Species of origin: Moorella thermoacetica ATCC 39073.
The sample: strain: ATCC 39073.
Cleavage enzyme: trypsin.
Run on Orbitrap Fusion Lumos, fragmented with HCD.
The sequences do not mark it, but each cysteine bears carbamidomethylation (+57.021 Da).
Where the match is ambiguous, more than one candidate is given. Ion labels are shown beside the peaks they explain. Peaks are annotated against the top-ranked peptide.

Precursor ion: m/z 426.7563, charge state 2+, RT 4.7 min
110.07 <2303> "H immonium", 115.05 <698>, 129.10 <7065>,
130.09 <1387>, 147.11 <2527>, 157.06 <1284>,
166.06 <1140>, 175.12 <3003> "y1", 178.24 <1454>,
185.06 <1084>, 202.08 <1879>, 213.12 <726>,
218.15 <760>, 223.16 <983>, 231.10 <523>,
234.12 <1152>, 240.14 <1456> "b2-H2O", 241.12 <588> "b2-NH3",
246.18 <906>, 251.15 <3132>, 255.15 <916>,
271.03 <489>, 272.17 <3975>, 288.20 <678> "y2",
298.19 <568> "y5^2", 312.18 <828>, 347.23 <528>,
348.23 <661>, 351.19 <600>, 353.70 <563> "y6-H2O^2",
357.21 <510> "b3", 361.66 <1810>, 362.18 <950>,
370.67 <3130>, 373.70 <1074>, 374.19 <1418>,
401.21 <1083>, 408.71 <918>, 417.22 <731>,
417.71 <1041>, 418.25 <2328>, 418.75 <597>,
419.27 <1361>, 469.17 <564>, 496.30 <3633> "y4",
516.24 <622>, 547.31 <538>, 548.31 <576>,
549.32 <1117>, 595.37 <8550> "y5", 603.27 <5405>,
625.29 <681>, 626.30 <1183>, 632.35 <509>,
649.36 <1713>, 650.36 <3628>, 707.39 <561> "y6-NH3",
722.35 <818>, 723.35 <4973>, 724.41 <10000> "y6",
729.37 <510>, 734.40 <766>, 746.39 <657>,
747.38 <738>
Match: KEVAHLR (confidence 0.99)
Modified residues: none; Formula: C37H65N13O10; Calculated mass: 851.4977 Da; Matched intensity: 30%; Neutral mass: 851.498 Da; Order not shown by the fragments: A4-H5